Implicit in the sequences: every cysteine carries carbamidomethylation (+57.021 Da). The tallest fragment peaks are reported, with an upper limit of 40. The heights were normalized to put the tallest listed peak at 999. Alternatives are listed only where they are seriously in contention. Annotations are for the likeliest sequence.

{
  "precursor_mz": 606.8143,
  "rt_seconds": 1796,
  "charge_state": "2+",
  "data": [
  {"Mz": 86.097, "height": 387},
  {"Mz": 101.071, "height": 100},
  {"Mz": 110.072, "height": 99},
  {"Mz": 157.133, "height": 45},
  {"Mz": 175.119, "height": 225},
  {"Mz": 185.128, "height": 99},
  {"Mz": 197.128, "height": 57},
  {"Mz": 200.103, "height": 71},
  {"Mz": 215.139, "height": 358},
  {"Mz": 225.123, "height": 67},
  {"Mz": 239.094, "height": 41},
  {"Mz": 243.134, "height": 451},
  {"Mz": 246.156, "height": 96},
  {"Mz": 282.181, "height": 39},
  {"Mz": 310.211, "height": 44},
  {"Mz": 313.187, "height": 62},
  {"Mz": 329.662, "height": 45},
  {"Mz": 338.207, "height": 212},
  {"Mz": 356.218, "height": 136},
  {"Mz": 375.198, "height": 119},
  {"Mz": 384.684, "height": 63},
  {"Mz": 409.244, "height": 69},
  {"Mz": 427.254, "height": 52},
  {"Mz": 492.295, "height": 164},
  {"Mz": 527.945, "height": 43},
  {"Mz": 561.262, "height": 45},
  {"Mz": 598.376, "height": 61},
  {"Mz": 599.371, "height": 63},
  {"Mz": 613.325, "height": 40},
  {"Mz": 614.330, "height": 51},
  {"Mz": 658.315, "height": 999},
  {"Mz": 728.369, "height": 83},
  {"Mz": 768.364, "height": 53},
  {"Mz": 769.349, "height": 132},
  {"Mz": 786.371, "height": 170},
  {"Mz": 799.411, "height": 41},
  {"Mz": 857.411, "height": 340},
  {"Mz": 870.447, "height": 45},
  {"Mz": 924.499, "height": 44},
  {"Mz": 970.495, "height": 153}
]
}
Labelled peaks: 175.119 y1 +R | 246.156 y2 +A | 375.198 y3 +E | 561.262 y5 +AD | 658.315 y6 +P | 329.662 y6++ | 786.371 y7 +Q | 857.411 y8 +A | 970.495 y9 +L | 243.134 b2 +EL | 356.218 b3 +L | 427.254 b4 +A | 768.364 y7-H2O | 769.349 y7-NH3 | 384.684 y7-H2O++ | 225.123 b2-H2O | 338.207 b3-H2O | 409.244 b4-H2O | 215.139 a2 | 157.133 LA-CO internal | 185.128 LA internal | 200.103 AQ internal | 313.187 LAQ internal | 86.097 imm. L/I | 101.071 imm. Q
Top candidate: ELLAQPADEAR - almost certain
Molecular formula: C51H85N15O19 | Matched intensity: 83% | Bond coverage: 8 of 10 | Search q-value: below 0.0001 | Protein match: Endopeptidase (FRAAL2215, Q0RNM2) | Position in protein: 35-45 | Order not shown by the fragments: E1-L2, A7-D8

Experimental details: This one is from Frankia alni ACN14a. Experimental condition: strain: ACN14a. Digest: trypsin. Instrument: Q Exactive.